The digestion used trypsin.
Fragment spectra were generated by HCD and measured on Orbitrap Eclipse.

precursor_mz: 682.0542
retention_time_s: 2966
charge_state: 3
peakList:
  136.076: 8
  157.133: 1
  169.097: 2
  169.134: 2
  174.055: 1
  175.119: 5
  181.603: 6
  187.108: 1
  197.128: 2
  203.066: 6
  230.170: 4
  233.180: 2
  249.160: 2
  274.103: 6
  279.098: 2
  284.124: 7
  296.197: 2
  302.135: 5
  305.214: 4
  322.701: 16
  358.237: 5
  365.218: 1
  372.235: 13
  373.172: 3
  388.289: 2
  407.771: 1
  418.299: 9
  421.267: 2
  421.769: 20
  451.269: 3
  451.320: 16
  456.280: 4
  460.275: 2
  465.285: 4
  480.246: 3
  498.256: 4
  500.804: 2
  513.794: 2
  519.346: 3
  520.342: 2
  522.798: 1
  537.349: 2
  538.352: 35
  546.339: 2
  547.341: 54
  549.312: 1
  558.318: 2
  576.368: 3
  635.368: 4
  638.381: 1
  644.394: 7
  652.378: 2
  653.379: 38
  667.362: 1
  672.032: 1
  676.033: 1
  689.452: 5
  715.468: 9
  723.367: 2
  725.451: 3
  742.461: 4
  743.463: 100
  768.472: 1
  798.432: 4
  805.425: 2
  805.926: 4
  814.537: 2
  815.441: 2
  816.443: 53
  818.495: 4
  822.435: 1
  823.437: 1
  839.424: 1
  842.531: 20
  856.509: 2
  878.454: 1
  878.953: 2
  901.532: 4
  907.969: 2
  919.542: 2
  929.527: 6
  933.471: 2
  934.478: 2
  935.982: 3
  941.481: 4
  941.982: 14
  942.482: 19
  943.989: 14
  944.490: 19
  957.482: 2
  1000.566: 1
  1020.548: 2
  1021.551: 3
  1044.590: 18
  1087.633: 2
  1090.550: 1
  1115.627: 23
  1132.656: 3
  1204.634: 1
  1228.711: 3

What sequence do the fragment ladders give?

The precursor is at m/z 682.0542, its charge is 3+, and its neutral mass is 2043.141 Da.

y-ion series, C-terminus onward, starting at 19.018 (water plus a proton):
y1 451.320: +432.302 = K(+304.21)
y2 538.352: +87.032 = S
y3 653.379: +115.027 = D
y4 816.443: +163.064 = Y
y5 929.527: +113.084 = L/I
y6 1000.566: +71.039 = A
From the end of the y ladder to the whole peptide (MH+): 1043.58 = an unresolved gap

b series, N-terminal end first, starting from the mass of a proton (1.007):
b1 418.299: +417.292 = L/I with the terminal +304.21
b2 547.341: +129.042 = E
b3 644.394: +97.053 = P
b4 743.463: +99.069 = V
b5 842.531: +99.068 = V
b7 1044.590: +202.059 = possibly A + M, or D + S (order not shown)
b8 1115.627: +71.037 = A
b9 1228.711: +113.084 = L/I

From these steps alone: (tmtpro)-LEPVV{202.059}ALYDSK(tmtpro). I and L are not distinguished.

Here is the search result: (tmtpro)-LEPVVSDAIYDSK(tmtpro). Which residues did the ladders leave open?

Gap 202.059 -> SD (202.059)
Its calculated mass is 2043.139 Da, and the precursor gives 2043.141.

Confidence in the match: confident, 99%
Interpreted peaks:
136.076  imm Y
169.097  internal VS-H2O
169.134  internal PV-CO
187.108  internal VS
197.128  internal PV
203.066  internal SD
274.103  internal SDA
279.098  internal YD
284.124  internal VSD-H2O
296.197  internal PVV
302.135  internal VSD
305.214  cleaved tag
373.172  internal VSDA
418.299  b1+
451.320  y1+
498.256  internal PVVSD
519.346  a2+
520.342  y2-H2O+
538.352  y2+
547.341  b2+
635.368  y3-H2O+
644.394  b3+
653.379  y3+
715.468  a4+
725.451  b4-H2O+
743.463  b4+
798.432  y4-H2O+
805.425  y12-NH3++
805.926  y12-NH3++ M+1
814.537  a5+
816.443  y4+
842.531  b5+
929.527  y5+
1000.566  y6+
1044.590  b7+
1087.633  a8+
1115.627  b8+
1228.711  b9+